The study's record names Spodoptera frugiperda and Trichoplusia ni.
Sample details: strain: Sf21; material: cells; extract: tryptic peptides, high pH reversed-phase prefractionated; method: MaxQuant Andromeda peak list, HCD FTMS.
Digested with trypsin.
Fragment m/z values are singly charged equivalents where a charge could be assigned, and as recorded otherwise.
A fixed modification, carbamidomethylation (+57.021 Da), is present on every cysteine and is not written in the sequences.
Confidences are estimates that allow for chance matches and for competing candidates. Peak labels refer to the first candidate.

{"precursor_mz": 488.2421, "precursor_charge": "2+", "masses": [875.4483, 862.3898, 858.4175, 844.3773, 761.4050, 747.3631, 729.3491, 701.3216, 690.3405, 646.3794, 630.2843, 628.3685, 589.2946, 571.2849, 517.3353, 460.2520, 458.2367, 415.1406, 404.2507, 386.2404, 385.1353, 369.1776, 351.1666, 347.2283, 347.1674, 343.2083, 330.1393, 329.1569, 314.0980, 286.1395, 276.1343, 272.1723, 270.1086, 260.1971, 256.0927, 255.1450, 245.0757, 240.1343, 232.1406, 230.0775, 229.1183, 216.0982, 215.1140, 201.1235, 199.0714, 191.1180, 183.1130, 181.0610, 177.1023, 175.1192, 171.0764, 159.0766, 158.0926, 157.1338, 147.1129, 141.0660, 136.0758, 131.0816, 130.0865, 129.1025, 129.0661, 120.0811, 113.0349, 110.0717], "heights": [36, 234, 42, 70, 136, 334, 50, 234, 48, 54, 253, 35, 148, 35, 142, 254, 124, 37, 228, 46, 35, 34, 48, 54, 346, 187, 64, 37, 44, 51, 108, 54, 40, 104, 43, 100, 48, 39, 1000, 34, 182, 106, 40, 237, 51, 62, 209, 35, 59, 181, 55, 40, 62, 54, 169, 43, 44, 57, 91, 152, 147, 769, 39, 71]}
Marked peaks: GT-CO internal at 131.0816 | GT-H2O internal at 141.0660 | y(1)-NH3 at 158.0926 | GT internal at 159.0766 | y(1) at 175.1192 | a(2) at 201.1235 | y(2)-NH3 at 215.1140 | b(2) at 229.1183 | y(2) at 232.1406 | b(3) at 286.1395 | y(3)-H2O at 329.1569 | y(3)-NH3 at 330.1393 | y(3) at 347.1674 | b(4)-H2O at 369.1776 | y(4) at 460.2520 | y(5)-H2O at 571.2849 | y(5) at 589.2946 | y(6) at 690.3405 | y(7)-H2O at 729.3491 | y(7) at 747.3631 | y(8)-H2O at 844.3773 | y(8) at 862.3898
What it could be:
  LDGTELN(deam)GR - 99%
Modified residues: deamidation on N7; Calculated mass: 974.4669 Da; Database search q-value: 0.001; Measured neutral mass: 974.470 Da; Residues whose order the peaks leave open: none